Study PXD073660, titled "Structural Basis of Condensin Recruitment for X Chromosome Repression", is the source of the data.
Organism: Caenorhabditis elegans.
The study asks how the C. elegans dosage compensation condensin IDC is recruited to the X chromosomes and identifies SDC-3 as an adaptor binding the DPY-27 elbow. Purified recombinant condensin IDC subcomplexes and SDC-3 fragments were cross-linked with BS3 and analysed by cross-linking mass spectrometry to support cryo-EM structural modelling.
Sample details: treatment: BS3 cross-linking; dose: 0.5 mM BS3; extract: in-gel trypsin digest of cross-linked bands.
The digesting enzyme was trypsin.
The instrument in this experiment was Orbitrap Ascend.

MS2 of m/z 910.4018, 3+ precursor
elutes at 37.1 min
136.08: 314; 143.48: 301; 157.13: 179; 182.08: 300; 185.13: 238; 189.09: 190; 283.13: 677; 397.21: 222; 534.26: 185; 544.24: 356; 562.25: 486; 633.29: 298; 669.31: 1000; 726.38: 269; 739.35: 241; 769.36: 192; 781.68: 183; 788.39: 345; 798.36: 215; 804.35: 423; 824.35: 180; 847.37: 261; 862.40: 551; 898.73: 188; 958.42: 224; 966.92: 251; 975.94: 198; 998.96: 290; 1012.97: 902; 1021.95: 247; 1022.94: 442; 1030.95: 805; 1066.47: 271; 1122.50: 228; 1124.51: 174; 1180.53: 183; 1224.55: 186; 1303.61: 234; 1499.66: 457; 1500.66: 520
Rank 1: ALTEM(ox)PDYQAADERPNNQPTTSTY 0.90
Molecular formula: C114H173N31O45S; Mass error: -3.2 ppm; Share of listed intensity explained: 47%; Bond coverage: 8 of 23; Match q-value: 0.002; Protein: Condensin complex subunit dpy-26 (dpy-26, G5EGE9); Taxon: Caenorhabditis elegans; Neutral mass: 2728.184 Da
Fragment ions:
| m/z | ion |
|---|---|
| 182.08 | y_1 +Y |
| 283.13 | y_2 +T |
| 669.31 | y_6 |
| 1122.50 | y_10 |
| 185.13 | b_2 +AL |
| 562.25 | b_5 +TEM(ox) |
| 804.35 | b_14^2 |
| 966.92 | b_17^2 +PNN |
| 1030.95 | b_18^2 +Q |
| 1180.53 | b_21^2 +PTT |
| 397.21 | b_4-H2O |
| 544.24 | b_5-H2O |
| 1021.95 | b_18-H2O^2 |
| 157.13 | a_2 |
| 534.26 | a_5 |
| 189.09 | internal TS |
| 136.08 | imm. Y |